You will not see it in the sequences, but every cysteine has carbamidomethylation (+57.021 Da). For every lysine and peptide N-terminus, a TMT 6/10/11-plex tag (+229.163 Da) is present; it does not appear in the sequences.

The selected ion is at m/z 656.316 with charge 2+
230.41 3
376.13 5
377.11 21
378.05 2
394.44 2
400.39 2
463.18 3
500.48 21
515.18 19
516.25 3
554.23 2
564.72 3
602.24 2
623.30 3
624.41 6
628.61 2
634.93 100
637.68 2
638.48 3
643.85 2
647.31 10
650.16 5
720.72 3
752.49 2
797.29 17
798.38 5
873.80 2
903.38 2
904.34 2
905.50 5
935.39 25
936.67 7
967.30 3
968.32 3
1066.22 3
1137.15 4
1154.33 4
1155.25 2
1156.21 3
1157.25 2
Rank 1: GLN(deam)SSMDMAR (0.99)
Modifications: deamidation on N3
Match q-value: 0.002
Measured neutral mass: 1310.617 Da
Order not fixed by the main ion series: G1-N3, M6-D7, M8-R10
Ions assigned: 377.11 -> y3 | 378.05 -> y3 M+1 | 515.18 -> b3 | 516.25 -> b3 M+1 | 602.24 -> b4 | 623.30 -> y5 | 647.31 -> precursor-H2O^2+ | 797.29 -> y7 | 798.38 -> y7 M+1 | 935.39 -> b7

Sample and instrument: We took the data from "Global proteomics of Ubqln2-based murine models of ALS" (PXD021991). The study covers Homo sapiens and Mus musculus. Recorded for this sample: material: hippocampus; tmt channels: Ubqln2 knockout and wild type littermates mixed; method: TMT10-plex SPS-MS3, Orbitrap Fusion; fraction: 11. Proteins were proteolysed with trypsin. Fragmentation used: CID. Fragment masses are of low resolution, good to about 0.5 m/z.